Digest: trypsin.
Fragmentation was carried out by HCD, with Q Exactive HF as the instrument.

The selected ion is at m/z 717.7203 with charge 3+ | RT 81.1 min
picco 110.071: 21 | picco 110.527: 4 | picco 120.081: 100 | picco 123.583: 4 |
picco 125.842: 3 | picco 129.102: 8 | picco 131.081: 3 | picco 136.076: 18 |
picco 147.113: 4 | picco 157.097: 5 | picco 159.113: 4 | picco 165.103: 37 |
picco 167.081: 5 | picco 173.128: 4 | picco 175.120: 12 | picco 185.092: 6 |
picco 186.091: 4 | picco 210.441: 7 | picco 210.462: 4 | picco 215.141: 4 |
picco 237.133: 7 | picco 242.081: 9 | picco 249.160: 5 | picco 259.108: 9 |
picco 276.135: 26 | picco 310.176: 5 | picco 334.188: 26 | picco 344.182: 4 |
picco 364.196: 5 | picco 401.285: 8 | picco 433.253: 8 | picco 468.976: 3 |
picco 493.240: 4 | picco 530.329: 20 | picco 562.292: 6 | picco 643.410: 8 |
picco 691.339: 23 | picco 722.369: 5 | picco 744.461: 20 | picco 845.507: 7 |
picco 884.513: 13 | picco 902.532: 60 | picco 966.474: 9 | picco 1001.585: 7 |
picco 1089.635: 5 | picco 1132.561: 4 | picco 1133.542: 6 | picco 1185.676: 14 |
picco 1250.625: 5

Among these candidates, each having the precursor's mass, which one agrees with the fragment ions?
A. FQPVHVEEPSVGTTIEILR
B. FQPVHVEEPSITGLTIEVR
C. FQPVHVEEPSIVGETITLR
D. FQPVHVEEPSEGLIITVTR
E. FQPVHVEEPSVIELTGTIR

Option: A; peptide: FQPVHVEEPSVGTTIEILR. Ion matches (b and y): 11 for A, 5 for B, 5 for C, 5 for D and 6 for E.

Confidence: 99%
Assignments: imm F 120.081; y(8) 902.532; b(2) 276.135; internal PVH 334.188; internal PVHVEE 691.339; imm H 110.071; y(4) 530.329; y(6) 744.461; y(11) 1185.676; y(8)-H2O 884.513; y(1) 175.120; b(2)-NH3 259.108; b(8) 966.474; y(5) 643.410; internal VG-CO 129.102; y(3) 401.285; internal PVHV 433.253; y(9) 1001.585; internal VH 237.133; y(7) 845.507; internal PS 185.092; b(10)-NH3 1133.542; internal VG 157.097; internal PS-H2O 167.081; b(10)-H2O 1132.561; internal TIE 344.182; internal TI 215.141